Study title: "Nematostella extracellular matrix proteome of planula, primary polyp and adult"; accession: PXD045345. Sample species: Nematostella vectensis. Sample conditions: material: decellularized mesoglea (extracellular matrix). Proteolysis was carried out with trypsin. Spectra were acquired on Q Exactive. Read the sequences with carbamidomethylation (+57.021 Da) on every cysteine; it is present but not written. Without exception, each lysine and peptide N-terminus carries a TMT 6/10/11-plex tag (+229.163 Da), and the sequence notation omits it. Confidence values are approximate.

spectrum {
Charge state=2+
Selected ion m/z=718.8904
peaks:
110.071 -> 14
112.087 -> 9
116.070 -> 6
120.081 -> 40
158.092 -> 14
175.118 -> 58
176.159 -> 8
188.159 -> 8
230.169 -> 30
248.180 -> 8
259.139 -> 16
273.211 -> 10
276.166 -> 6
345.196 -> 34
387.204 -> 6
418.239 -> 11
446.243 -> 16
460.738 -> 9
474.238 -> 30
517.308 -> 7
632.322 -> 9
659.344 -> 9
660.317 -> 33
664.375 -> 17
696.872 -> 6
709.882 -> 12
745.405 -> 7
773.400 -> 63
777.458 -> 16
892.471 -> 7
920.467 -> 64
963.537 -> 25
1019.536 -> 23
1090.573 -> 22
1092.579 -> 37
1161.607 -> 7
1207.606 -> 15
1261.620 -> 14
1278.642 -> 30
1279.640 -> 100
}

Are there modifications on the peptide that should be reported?
No modifications to list.

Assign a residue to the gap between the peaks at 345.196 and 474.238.
It works out to 129.042, which fits glutamate (E) (residue mass 129.043).

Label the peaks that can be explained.
112.087,imm(R-NH3)
120.081,imm(F)
158.092,y_1-NH3
175.118,y_1
230.169,tag ion
259.139,y_2-NH3
276.166,y_2
345.196,b_1
418.239,y_4
446.243,a_2
474.238,b_2
517.308,y_5
632.322,a_3
660.317,b_3
664.375,y_6
709.882,parent-H2O++
745.405,a_4
773.400,b_4
777.458,y_7
892.471,a_5
920.467,b_5
963.537,y_8
1019.536,b_6
1090.573,b_7
1092.579,y_9
1161.607,b_8

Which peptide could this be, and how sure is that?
{"DEWLFVAATR": "99%"}

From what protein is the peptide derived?
Asteroid domain-containing protein (NEMVEDRAFT_v1g242074, A7S0X2), residues 441 to 450 (shared; other genes: 1).

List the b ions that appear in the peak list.
b1, b2, b3, b4, b5, b6, b7 and b8.

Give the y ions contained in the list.
y1, y2, y4, y5, y6, y7, y8 and y9.